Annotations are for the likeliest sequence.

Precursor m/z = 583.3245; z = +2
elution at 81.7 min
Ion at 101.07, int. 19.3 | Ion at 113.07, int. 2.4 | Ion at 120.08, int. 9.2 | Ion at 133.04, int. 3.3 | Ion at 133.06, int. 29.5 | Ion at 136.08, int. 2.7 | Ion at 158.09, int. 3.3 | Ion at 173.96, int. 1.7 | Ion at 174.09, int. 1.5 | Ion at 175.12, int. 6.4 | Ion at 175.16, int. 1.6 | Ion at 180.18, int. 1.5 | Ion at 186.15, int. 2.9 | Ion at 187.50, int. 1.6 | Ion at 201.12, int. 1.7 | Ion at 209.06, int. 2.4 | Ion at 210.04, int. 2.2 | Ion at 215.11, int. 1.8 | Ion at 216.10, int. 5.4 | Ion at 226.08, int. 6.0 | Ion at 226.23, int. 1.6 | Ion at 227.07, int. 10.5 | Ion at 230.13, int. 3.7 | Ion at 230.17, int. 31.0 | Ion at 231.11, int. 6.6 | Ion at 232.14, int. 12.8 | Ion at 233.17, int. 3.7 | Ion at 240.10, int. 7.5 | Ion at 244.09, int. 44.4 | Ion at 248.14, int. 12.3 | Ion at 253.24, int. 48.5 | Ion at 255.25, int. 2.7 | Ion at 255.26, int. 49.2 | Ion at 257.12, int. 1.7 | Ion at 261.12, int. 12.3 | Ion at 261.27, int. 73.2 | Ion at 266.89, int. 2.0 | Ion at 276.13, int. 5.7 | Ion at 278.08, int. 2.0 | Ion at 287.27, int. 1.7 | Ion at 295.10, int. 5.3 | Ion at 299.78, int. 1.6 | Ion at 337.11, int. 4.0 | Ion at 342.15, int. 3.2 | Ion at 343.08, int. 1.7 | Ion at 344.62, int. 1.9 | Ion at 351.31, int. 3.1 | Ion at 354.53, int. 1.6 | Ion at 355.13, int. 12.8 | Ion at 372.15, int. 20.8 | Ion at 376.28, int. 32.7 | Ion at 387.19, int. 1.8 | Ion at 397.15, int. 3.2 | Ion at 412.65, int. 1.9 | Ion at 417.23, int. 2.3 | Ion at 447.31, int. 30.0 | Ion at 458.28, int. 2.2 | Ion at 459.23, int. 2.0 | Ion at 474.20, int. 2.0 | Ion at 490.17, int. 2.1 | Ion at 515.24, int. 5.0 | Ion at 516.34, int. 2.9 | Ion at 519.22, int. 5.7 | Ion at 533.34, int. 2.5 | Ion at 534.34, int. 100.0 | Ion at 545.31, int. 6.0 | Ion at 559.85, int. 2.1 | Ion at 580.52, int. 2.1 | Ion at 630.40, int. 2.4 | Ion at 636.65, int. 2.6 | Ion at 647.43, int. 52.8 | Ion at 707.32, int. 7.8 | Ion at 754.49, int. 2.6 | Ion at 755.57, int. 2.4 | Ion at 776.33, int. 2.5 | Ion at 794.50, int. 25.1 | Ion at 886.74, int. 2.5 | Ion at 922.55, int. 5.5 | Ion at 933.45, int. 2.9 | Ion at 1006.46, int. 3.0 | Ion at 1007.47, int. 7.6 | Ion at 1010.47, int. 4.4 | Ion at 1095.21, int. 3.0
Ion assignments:
534.34 y3
647.43 y4
244.09 b2
376.28 y1
230.17 tag ion
447.31 y2
794.50 y5
372.15 b3
101.07 imm(Q)
355.13 b3-17
248.14 int(QF-28)
227.07 b2-17
120.08 imm(F)
226.08 b2-18
519.22 b4
276.13 int(QF)
922.55 y6
216.10 a2
516.34 y3-18
630.40 y4-17
257.12 int(QQ)
201.12 int(IS)
Assignment: DQQFISAK[+229.1629], probability 99%
PTMs: a TMT 6/10/11-plex tag on K8
Elemental formula: C49[13C]4H85N12[15N]O16
Theoretical neutral mass: 1164.6342 Da
Precursor error: +0.2 ppm
Explained intensity: 53%
Bonds covered: 6 of 7
Species: Mytilus galloprovincialis

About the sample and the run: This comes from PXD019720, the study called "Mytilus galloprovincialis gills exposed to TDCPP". This one is from Mytilus galloprovincialis. Experimental condition: run type: fraction series; material: gills; mixed conditions: control, solvent control (acetone) and TDCPP 10 µg/L at 7 and 28 days; extract: high pH reversed-phase peptide fraction; fraction: fraction 2. Protease for the digest: trypsin. For these measurements the instrument was LTQ Orbitrap Elite.